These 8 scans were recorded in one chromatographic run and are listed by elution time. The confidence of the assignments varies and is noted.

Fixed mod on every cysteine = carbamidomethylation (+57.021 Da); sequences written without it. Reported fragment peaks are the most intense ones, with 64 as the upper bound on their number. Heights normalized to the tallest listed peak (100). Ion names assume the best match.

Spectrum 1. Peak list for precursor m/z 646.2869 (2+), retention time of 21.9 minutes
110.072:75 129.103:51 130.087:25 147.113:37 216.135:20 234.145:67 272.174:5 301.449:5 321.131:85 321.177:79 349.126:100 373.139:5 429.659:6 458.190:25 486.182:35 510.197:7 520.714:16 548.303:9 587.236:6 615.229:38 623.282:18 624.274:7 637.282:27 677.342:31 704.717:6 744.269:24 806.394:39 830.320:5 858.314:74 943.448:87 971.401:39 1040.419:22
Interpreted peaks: 147.113 = y1 +K; 234.145 = y2 +S; 321.177 = y3 +S; 548.303 = y5 +NI; 677.342 = y6 +E; 806.394 = y7 +E; 943.448 = y8 +H; 349.126 = b3 +N(-17.03)NH; 486.182 = b4 +H; 615.229 = b5 +E; 744.269 = b6 +E; 858.314 = b7 +N; 429.659 = b7^2; 971.401 = b8 +I; 129.103 = y1-18; 130.087 = y1-17; 216.135 = y2-18; 1040.419 = b9-18; 520.714 = b9-18^2; 321.131 = a3; 458.190 = a4; 587.236 = a5; 830.320 = a7; 637.282 = parent-18^2; 373.139 = internal EEN; 510.197 = internal HEEN; 110.072 = imm H
Proposed peptide: N(-17.03)NHHEENISSK
Est. probability: 35%
Competing matches: NN(-17.03)HHEENISSK 35%
Too few site-determining ions to place the modification firmly.

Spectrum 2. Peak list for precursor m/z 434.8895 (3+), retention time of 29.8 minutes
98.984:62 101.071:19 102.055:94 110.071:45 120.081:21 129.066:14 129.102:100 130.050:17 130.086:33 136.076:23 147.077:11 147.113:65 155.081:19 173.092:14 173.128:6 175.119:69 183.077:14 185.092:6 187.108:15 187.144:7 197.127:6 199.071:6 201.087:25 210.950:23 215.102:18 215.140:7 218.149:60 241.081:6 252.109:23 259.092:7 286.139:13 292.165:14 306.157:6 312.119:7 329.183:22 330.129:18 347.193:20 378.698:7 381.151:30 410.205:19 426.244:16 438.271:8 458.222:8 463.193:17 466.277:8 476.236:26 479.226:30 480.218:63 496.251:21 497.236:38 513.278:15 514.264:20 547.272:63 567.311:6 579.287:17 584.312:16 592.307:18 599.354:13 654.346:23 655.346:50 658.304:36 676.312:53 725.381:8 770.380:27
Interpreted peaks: 147.113 = y1 +K; 218.149 = y2 +A; 347.193 = y3 +E; 476.236 = y4 +E; 547.272 = y5 +A; 676.312 = y6 +E; 514.264 = b4; 378.698 = b6^2 +LE; 129.102 = y1-18; 130.086 = y1-17; 329.183 = y3-18; 458.222 = y4-18; 658.304 = y6-18; 410.205 = b3-17; 496.251 = b4-18; 497.236 = b4-17; 312.119 = internal EAE-18; 330.129 = internal EAE; 101.071 = imm Q; 102.055 = imm E
Proposed peptide: (+42.01)-KQQSLEAEEAK
Est. probability: 75%
Competing matches: K(+42.01)QQSLEAEEAK 5%
Too few site-determining ions to place the modification firmly.

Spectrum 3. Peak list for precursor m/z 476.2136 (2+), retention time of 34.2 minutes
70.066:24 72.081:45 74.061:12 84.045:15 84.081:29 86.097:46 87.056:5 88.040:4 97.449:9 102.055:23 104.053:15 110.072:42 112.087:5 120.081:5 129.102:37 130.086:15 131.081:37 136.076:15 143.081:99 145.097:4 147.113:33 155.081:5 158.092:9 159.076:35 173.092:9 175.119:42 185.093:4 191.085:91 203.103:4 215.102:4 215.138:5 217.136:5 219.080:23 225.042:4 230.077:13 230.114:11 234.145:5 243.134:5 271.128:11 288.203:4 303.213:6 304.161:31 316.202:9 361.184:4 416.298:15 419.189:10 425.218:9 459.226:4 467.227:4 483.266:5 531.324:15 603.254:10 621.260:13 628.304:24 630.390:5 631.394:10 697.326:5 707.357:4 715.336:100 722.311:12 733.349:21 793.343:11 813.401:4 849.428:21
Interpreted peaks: 175.119 = y1 +R; 304.161 = y2 +E; 419.189 = y3 +D; 621.260 = y4 +W(+15.99); 722.311 = y5 +T; 793.343 = y6 +A; 159.076 = b2 +SA; 230.114 = b3 +A; 158.092 = y1-17; 603.254 = y4-18; 131.081 = a2; 74.061 = imm T; 84.045 = imm E-18; 88.040 = imm D; 102.055 = imm E; 112.087 = imm R-17
Proposed peptide: SAATW(+15.99)DER
Est. probability: 90%
Competing matches: none

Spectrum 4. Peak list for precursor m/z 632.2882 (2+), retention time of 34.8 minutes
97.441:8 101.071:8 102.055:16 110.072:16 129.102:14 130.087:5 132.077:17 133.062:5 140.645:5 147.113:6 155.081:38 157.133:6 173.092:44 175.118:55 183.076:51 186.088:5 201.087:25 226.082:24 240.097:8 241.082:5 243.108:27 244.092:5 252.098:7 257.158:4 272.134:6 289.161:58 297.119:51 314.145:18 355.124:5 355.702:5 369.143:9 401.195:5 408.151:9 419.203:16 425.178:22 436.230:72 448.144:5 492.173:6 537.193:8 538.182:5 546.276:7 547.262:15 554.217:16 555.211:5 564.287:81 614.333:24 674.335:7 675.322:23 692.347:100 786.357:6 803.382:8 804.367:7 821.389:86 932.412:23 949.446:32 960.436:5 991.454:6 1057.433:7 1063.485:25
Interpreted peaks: 175.118 = y1 +R; 289.161 = y2 +N; 436.230 = y3 +F; 564.287 = y4 +Q; 692.347 = y5 +Q; 821.389 = y6 +Q(+0.98); 949.446 = y7 +Q; 1063.485 = y8 +N; 201.087 = b2 +EA; 272.134 = y2-17; 419.203 = y3-17; 546.276 = y4-18; 547.262 = y4-17; 675.322 = y5-17; 804.367 = y6-17; 932.412 = y7-17; 183.076 = b2-18; 297.119 = b3-18; 425.178 = b4-18; 554.217 = b5-18; 102.055 = a1; 173.092 = a2; 186.088 = internal AN; 243.108 = internal NQ; 314.145 = internal ANQ; 101.071 = imm Q
Proposed peptide: EANQQ(+0.98)QQFNR
Est. probability: 99%
Competing matches: none

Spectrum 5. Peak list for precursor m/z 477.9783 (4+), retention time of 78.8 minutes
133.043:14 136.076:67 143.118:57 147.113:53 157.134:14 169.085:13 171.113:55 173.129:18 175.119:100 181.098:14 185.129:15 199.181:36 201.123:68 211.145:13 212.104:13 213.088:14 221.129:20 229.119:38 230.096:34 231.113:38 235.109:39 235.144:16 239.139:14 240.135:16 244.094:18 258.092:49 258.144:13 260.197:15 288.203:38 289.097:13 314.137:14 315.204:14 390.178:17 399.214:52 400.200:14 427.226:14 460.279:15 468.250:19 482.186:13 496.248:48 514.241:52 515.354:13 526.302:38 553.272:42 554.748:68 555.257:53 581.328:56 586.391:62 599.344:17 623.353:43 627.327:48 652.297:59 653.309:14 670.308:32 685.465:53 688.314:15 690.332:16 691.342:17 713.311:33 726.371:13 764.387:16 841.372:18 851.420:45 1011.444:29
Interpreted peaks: 175.119 = y1 +R; 399.214 = y3 +SH; 627.327 = y5 +LD; 764.387 = y6 +H; 851.420 = y7 +S; 1011.444 = y8 +C; 554.748 = y9^2 +P; 314.137 = b3 +TPN(+0.98); 427.226 = b4 +L; 514.241 = b5 +S; 688.314 = b7 +SS; 181.098 = b2-18; 496.248 = b5-18; 670.308 = b7-18; 171.113 = a2; 482.186 = internal PCSH; 133.043 = imm C(cam)
Proposed peptide: TPN(+0.98)LSSSLPCSHLDSHR
Est. probability: 95%
Competing matches: none

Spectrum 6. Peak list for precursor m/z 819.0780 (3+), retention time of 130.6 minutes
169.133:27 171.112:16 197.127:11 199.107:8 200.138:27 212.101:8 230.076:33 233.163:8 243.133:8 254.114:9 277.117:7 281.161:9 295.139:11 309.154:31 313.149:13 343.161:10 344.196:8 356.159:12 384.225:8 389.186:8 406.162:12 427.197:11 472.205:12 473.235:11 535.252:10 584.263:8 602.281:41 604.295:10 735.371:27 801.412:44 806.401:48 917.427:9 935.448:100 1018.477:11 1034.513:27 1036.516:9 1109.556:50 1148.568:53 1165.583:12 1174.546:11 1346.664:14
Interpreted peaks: 535.252 = y4; 735.371 = y6 +SL; 806.401 = y7 +A; 935.448 = y8 +E; 1034.513 = y9 +V; 1148.568 = y10 +N; 1346.664 = y12 +PT; 200.138 = b2 +AK; 801.412 = b7; 1109.556 = b10 +PPN; 389.186 = y3-17; 917.427 = y8-18; 169.133 = internal PV-28; 171.112 = internal PT-28; 197.127 = internal PV; 199.107 = internal PT; 212.101 = internal PN; 243.133 = internal LQ(+0.98); 277.117 = internal FE; 295.139 = internal NPT-18; 309.154 = internal PPN; 313.149 = internal NPT; 343.161 = internal NVE; 344.196 = internal PVF; 406.162 = internal FEE; 473.235 = internal PVFE; 602.281 = internal PVFEE
Proposed peptide: AKPVFEEPPNPTNVEASLQ(+0.98)QMK
Est. probability: 50%
Competing matches: AKPVFEEPPNPTNVEASLQQ(+0.98)MK 35%
Too few site-determining ions to place the modification firmly.

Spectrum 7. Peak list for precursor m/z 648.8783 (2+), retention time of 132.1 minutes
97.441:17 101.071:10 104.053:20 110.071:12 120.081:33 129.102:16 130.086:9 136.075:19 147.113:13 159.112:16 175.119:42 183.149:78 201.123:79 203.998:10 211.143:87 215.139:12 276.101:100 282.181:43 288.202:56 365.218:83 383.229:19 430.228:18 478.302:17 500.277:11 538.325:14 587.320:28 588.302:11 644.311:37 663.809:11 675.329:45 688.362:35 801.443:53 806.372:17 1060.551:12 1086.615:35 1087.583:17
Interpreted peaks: 175.119 = y1 +R; 288.202 = y2 +L; 500.277 = y4 +PD; 587.320 = y5 +S; 688.362 = y6 +T; 801.443 = y7 +L; 1086.615 = y10 +ATI; 211.143 = b2 +(+26.02)-IA; 282.181 = b3 +A; 383.229 = b4 +T; 365.218 = b4-18; 478.302 = b5-18; 183.149 = a2; 215.139 = internal TI
Proposed peptide: (+26.02)-IAATILTSPDLR
Est. probability: 90%
Competing matches: none

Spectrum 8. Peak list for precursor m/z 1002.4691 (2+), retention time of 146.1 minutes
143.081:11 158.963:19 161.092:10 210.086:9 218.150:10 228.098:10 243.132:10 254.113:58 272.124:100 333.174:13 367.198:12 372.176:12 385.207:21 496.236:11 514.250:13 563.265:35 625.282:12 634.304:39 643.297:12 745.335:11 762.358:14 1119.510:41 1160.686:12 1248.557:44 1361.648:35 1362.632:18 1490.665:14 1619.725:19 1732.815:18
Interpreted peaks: 218.150 = y2 +AK; 333.174 = y3 +D; 563.265 = y5 +TE; 634.304 = y6 +A; 762.358 = y7 +Q; 1119.510 = y10 +DEL; 1248.557 = y11 +E; 1361.648 = y12 +L; 1619.725 = y14 +EE; 1732.815 = y15 +L; 272.124 = b2 +(+42.01)-TQ; 385.207 = b3 +L; 514.250 = b4 +E; 643.297 = b5 +E; 745.335 = y7-17; 254.113 = b2-18; 367.198 = b3-18; 496.236 = b4-18; 625.282 = b5-18; 243.132 = internal LE; 372.176 = internal LEE
Proposed peptide: (+42.01)-TQLEELEDELQATEDAK
Est. probability: 65%
Competing matches: none

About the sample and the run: The sample was obtained from Mus musculus. Whole brain lysate pretreated with GDP or GTPγS; anti-Gαo or control IgG crosslinked-bead IP; short SDS-PAGE gel plug, in-gel trypsin digestion; nanoACQUITY UPLC C18, Q Exactive Plus DDA HCD. Sample details: material: whole brain lysate immunoprecipitate; treatment: control IgG IP; extract: gel plug in-gel tryptic digest. Peptides were generated by digestion with trypsin. Measurements were performed with Q Exactive Plus as the instrument.